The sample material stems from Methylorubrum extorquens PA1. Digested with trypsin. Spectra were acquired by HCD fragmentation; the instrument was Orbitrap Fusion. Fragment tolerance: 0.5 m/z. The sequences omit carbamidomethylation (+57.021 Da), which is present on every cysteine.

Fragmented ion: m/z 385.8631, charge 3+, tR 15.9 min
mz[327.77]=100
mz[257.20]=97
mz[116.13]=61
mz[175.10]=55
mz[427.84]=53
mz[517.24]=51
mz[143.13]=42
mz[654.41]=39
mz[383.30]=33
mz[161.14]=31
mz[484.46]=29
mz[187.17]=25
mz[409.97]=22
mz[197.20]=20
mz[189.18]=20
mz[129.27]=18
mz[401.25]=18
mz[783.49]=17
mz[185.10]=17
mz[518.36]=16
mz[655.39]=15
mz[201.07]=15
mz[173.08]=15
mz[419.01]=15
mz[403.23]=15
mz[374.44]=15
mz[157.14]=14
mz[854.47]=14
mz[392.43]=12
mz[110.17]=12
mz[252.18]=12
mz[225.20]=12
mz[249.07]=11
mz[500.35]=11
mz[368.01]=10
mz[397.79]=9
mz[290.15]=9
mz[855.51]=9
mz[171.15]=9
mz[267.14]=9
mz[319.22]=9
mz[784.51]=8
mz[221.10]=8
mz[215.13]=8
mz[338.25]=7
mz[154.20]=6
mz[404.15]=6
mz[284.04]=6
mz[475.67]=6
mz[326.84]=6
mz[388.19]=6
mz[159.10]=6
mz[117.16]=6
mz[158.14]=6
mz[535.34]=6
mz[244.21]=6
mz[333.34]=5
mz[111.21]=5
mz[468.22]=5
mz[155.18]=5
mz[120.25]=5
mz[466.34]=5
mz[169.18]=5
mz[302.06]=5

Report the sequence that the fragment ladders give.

Precursor (3+) at m/z 385.8631: neutral mass 1154.567 Da.

y series, C-terminal residue first, counted from water plus a proton (19.018):
y1 175.10: +156.08 = R
y2 290.15: +115.05 = D
y3 403.23: +113.08 = L/I
y4 517.24: +114.01 = N
y5 654.41: +137.17 = H
y6 783.49: +129.08 = E
y7 854.47: +70.98 = A
Beyond the last y ion, up to the whole peptide (MH+): 301.10 = a gap consistent with D + W

b ions read from the N-terminal end; the starting point is a proton (1.007):
b2 189.18: +188.17 = a gap consistent with G + M, or S + T
b3 302.06: +112.88 = L/I

What the steps support is [188.17 Da]LAEHNLDR; they leave the rest open. Each L may be isoleucine.

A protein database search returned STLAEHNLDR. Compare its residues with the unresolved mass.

Gap 188.17 -> ST (188.080)
The whole peptide comes to 1154.568 Da, against 1154.567 measured.

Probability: 0.99
Peak annotations:
ion	m/z
y1	175.10
y2	290.15
y3	403.23
y4	517.24
y5	654.41
y5^2	327.77
y6	783.49
y6^2	392.43
y7	854.47
y7^2	427.84
y8^2	484.46
b2	189.18
b3	302.06
y1-18	157.14
y4-17	500.35
b2-18	171.15
a2	161.14
imm(H)	110.17
y4 M+1	518.36
y5 M+1	655.39
y6 M+1	784.51
y7 M+1	855.51